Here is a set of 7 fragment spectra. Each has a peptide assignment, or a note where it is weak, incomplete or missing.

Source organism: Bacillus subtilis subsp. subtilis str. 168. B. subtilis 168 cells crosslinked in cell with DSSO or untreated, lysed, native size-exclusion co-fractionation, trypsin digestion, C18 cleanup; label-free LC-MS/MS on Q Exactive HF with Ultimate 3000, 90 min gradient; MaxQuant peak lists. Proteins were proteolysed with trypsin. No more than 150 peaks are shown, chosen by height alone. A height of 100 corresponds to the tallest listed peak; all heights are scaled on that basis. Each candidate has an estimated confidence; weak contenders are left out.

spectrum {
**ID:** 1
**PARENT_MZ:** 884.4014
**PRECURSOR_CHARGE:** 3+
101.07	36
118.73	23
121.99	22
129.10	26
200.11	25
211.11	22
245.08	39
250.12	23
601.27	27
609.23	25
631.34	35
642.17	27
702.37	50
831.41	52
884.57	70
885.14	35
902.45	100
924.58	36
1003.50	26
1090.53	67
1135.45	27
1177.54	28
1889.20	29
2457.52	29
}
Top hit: no peptide assigned

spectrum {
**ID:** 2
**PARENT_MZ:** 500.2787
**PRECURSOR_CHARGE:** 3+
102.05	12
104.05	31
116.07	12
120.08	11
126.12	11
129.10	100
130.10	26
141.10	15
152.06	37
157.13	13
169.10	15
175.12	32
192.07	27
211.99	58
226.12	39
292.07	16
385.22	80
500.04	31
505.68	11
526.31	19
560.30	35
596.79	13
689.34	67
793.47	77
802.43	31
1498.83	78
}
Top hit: RIDPSKLELE[Methyl]ER - 0.20; RIDPSKLELEE[Methyl]R - 0.20
Peak labels for the first candidate: 385.22 is b3, 689.34 is y5, 560.30 is y4, 175.12 is y1, 802.43 is y6, 102.05 is immonium E

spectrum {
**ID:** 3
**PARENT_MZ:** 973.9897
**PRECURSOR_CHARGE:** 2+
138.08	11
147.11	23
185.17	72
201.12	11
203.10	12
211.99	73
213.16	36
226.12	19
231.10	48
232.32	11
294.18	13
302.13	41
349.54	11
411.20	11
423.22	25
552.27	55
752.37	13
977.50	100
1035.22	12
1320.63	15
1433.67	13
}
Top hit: unidentified

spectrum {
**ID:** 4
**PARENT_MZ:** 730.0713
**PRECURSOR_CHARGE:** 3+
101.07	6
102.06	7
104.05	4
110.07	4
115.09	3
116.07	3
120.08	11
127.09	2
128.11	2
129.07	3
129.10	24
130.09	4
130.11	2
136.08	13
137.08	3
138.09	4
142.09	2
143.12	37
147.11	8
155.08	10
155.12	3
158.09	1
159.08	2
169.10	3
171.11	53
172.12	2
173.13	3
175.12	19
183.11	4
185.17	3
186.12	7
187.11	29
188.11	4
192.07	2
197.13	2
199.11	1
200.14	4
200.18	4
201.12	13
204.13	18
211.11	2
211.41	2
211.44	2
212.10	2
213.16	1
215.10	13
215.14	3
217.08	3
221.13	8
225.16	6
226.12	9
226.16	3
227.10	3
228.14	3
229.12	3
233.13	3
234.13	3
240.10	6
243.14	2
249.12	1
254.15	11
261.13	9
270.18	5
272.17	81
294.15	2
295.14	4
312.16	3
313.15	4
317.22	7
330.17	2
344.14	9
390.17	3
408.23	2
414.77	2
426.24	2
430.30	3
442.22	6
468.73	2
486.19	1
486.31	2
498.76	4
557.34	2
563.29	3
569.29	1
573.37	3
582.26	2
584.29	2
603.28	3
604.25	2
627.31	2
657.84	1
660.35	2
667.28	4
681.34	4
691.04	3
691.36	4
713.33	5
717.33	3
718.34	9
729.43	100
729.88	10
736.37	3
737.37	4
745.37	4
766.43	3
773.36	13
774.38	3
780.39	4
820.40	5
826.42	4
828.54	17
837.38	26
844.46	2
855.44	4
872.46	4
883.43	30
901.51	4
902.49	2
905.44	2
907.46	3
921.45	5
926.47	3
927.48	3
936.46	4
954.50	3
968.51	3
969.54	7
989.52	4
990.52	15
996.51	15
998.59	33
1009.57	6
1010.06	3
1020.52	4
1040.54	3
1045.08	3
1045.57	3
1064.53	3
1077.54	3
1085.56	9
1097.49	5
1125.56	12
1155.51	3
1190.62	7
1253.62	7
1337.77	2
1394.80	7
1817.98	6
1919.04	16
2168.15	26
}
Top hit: VAVTGQTHGPELPQSIE[Methyl]LIGK - 0.90
Peak labels: 171.11 is b2, 143.12 is a2, 998.59 is y9, 187.11 is y2-NH3, 129.10 is y1-H2O, 204.13 is y2, 1919.04 is y18, 147.11 is y1, 317.22 is y3, 186.12 is y2-H2O, 1190.62 is b12, 102.06 is immonium E, 1394.80 is y13, 101.07 is immonium Q, 1817.98 is y17, 1009.57 is y19^2, 270.18 is b3, 110.07 is immonium H, 313.15 is internal PQS, 872.46 is y16-NH3^2, 130.09 is y1-NH3, 188.11 is y2-NH3 isotope, 295.14 is internal PQS-H2O, 573.37 is y5, 766.43 is y14^2, 430.30 is y4, 1045.08 is y20^2, 1077.54 is b11, 1337.77 is y12, 172.12 is b2 isotope, 130.11 is y1-H2O isotope, 569.29 is internal PQSIE[Methyl]

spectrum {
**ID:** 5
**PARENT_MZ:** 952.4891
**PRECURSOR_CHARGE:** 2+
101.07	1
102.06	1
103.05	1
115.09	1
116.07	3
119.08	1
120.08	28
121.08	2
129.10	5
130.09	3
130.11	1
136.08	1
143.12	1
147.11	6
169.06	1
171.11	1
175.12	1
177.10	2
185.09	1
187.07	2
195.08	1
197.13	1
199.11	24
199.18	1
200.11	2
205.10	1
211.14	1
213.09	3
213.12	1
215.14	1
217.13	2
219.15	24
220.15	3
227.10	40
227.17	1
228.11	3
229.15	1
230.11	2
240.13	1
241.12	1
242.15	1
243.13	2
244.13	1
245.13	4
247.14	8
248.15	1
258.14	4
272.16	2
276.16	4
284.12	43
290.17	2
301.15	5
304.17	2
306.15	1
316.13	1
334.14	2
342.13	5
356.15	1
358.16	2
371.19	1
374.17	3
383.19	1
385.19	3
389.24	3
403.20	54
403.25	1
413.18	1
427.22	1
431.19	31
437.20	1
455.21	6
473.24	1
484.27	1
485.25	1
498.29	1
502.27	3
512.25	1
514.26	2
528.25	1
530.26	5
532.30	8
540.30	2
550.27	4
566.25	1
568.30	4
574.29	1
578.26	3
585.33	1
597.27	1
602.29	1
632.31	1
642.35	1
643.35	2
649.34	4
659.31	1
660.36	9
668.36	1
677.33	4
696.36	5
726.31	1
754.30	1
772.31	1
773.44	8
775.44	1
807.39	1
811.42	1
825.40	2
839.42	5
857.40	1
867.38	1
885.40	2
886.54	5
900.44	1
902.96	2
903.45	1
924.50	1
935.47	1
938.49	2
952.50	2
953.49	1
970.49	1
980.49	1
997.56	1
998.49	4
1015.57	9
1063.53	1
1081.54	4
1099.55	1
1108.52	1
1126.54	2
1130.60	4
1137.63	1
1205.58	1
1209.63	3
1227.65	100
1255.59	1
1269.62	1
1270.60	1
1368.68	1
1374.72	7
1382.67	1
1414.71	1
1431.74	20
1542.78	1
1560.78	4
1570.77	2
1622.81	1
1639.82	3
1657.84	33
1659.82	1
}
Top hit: VFPEGFPDELLQE[Methyl]LEK - 0.70; VFPEGFPDELLQELE[Methyl]K - 0.15
Peak labels for the first candidate: 1227.65 is y10, 284.12 is internal PEG, 227.10 is internal PE, 1657.84 is y14, 431.19 is internal FPEG, 120.08 is immonium F, 199.11 is internal PE-CO, 219.15 is a2, 1431.74 is y12, 660.36 is y5, 1015.57 is y8, 773.44 is y6, 247.14 is b2, 532.30 is y4, 1374.72 is y11, 455.21 is internal PDEL, 147.11 is y1, 129.10 is y1-H2O, 342.13 is internal PDE, 530.26 is b5, 696.36 is internal PDELLQ, 1560.78 is y13, 276.16 is y2, 1130.60 is y9, 649.34 is a6, 258.14 is y2-H2O, 677.33 is b6, 245.13 is internal FP, 568.30 is internal PDELL, 228.11 is internal PE isotope, 389.24 is y3, 130.09 is y1-NH3, 374.17 is internal FPE, 502.27 is a5, 213.09 is internal PD, 1639.82 is y14-H2O, 220.15 is a2 isotope, 200.11 is internal PE-CO isotope, 217.13 is internal FP-CO, 902.96 is y15^2, 121.08 is immonium F isotope, 187.07 is internal EG, 514.26 is internal QE[Methyl]LE, 177.10 is internal GF-CO, 334.14 is internal EGF, 243.13 is internal EL, 316.13 is internal EGF-H2O, 528.25 is internal PEGFP, 642.35 is y5-H2O, 242.15 is internal LQ, 248.15 is b2 isotope, 215.14 is internal EL-CO, 199.18 is internal LL-CO, 102.06 is immonium E, 659.31 is b6-H2O, 498.29 is internal LLQE[Methyl], 205.10 is internal GF, 1542.78 is y13-H2O, 997.56 is y8-H2O, 512.25 is b5-H2O, 101.07 is immonium Q, 169.06 is internal EG-H2O, 227.17 is internal LL, 130.11 is y1-H2O isotope, 185.09 is internal PD-CO, 473.24 is b4, 1414.71 is y12-NH3

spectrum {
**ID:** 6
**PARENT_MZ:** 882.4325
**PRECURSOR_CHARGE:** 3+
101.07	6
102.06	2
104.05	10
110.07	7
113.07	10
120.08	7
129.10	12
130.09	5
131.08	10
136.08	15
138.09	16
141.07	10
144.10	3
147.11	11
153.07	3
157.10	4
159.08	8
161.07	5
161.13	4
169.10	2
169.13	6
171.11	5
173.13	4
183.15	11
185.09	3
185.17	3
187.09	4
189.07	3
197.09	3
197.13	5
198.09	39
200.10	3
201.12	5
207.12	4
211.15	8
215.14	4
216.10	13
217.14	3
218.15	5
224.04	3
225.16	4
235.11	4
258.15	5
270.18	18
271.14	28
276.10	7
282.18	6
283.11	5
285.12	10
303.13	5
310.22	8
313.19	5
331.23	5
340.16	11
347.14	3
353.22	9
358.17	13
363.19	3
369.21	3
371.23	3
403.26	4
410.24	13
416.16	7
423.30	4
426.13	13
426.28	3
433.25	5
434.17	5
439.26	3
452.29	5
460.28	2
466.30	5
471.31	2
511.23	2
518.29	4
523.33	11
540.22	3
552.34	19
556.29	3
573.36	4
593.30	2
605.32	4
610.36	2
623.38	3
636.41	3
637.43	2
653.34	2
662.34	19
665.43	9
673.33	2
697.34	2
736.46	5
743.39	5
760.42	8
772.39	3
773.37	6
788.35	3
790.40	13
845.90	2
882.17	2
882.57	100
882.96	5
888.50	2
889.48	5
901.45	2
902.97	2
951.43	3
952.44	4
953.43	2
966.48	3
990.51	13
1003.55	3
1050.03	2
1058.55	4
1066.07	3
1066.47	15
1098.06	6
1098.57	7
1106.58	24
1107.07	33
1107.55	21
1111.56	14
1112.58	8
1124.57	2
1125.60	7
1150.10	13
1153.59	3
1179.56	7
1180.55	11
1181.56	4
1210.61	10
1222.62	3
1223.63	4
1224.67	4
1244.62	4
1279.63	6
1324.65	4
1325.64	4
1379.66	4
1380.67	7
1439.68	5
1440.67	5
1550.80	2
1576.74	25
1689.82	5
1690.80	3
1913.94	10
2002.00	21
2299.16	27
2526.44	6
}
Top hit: GTGMSPLAQILHDNGYTVQGSDIE[Methyl]K - 0.35; GTGMSPLAQILHDNGYTVQGSD[Methyl]IEK - 0.30
Peak labels for the first candidate: 198.09 is b3-H2O, 2299.16 is y21, 1576.74 is y14, 1106.58 is y20^2, 2002.00 is y18, 662.34 is y6, 136.08 is immonium Y, 790.40 is y7, 1150.10 is y21^2, 410.24 is internal PLAQ, 990.51 is y9, 216.10 is b3, 129.10 is y1-H2O, 147.11 is y1, 523.33 is internal PLAQI, 1913.94 is y17-NH3, 141.07 is b2-H2O, 1210.61 is y11, 104.05 is immonium M, 131.08 is a2, 159.08 is b2, 416.16 is b5-H2O, 276.10 is internal GMS, 110.07 is immonium H, 773.37 is y7-NH3, 101.07 is immonium Q, 282.18 is internal PLA, 1098.06 is y20-NH3^2, 1689.82 is y15, 889.48 is y8, 313.19 is internal LAQ, 434.17 is b5, 130.09 is y1-NH3, 1439.68 is y13, 518.29 is y4, 605.32 is y5, 1324.65 is y12, 403.26 is y3, 347.14 is b4, 1153.59 is y10, 772.39 is y7-H2O, 369.21 is internal SPLA, 636.41 is internal PLAQIL, 697.34 is b8-H2O

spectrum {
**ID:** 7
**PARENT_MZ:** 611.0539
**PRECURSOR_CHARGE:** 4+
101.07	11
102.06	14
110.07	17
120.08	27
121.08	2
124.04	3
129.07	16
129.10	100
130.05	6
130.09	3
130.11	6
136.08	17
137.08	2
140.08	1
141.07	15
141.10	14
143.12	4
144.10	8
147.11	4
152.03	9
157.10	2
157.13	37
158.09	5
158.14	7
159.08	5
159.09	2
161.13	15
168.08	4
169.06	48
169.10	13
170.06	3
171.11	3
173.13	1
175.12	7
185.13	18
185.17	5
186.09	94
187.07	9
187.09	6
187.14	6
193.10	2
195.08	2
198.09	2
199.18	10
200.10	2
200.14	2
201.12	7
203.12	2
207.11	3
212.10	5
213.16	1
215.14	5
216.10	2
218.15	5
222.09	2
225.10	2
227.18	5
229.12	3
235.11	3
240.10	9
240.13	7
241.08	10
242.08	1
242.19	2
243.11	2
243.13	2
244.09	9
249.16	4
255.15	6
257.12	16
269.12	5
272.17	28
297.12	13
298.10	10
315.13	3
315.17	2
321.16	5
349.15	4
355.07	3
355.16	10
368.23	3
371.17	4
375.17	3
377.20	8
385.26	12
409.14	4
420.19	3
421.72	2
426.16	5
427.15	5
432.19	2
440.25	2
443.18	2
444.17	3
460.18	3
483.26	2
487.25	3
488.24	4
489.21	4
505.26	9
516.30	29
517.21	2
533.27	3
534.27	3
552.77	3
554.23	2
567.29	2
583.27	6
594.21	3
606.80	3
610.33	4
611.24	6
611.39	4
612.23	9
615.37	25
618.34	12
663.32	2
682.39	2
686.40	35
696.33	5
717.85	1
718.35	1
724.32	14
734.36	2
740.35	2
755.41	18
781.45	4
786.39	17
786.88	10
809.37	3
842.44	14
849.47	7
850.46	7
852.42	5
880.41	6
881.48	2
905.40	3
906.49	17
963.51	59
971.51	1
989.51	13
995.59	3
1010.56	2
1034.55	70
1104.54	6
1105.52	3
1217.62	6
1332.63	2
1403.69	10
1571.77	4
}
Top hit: QGEEQGLKPAADLDFSHIQSE[Methyl]K - 0.85
Peak labels: 129.10 is y1-H2O, 186.09 is b2, 169.06 is b2-NH3, 120.08 is immonium F, 755.41 is y6, 110.07 is immonium H, 786.39 is y14^2, 102.06 is immonium E, 724.32 is b7-H2O, 842.44 is y7, 989.51 is y8, 297.12 is b3-H2O, 618.34 is y5, 101.07 is a1, 298.10 is b3-NH3, 355.16 is internal PAAD, 1403.69 is y12, 505.26 is y4, 377.20 is y3, 240.13 is internal PAA, 1217.62 is y10, 1104.54 is y9, 187.09 is b2 isotope, 130.11 is y1-H2O isotope, 583.27 is internal PAADLD, 427.15 is b4-NH3, 426.16 is b4-H2O, 852.42 is b8-H2O, 158.09 is a2, 147.11 is y1, 1571.77 is y14, 488.24 is y4-NH3, 168.08 is b2-H2O, 315.13 is b3, 444.17 is b4, 606.80 is p-NH3^4, 130.09 is y1-NH3, 170.06 is b2-NH3 isotope, 552.77 is y9^2, 487.25 is y4-H2O, 368.23 is internal KPAA, 567.29 is y15^3, 421.72 is y7^2, 1332.63 is y11, 554.23 is b5-H2O, 121.08 is immonium F isotope, 717.85 is b14-H2O^2